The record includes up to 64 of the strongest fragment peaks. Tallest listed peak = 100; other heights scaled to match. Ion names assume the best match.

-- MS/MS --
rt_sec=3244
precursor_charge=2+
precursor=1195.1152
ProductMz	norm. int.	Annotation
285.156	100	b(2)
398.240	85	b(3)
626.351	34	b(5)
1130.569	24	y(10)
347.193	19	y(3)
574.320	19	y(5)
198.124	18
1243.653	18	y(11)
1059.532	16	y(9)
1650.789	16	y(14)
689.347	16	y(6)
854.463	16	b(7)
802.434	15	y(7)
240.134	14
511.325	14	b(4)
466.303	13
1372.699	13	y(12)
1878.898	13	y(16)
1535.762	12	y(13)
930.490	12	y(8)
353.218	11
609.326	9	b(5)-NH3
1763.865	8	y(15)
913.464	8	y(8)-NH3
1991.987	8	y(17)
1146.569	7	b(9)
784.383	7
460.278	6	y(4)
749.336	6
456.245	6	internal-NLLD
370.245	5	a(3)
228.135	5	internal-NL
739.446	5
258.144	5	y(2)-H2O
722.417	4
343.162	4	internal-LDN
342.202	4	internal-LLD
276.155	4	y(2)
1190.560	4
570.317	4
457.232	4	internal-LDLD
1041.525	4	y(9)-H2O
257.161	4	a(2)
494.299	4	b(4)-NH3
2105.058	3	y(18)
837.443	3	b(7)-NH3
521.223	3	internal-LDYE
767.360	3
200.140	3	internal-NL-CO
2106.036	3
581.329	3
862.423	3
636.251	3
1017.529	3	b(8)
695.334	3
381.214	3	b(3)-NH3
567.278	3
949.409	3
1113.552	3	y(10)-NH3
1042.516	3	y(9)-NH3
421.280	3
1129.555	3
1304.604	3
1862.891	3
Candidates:
1) (+57.02)-LNLLDLDYELAEQLDNIAEK (low, 40%)

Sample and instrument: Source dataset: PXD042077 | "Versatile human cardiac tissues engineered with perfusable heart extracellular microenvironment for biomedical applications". The biological source of the sample is Sus scrofa domesticus. Recorded for this sample: material: decellularized heart extracellular matrix hydrogel. The proteins were cleaved with trypsin. Instrument = Q Exactive HF; fragmentation = HCD.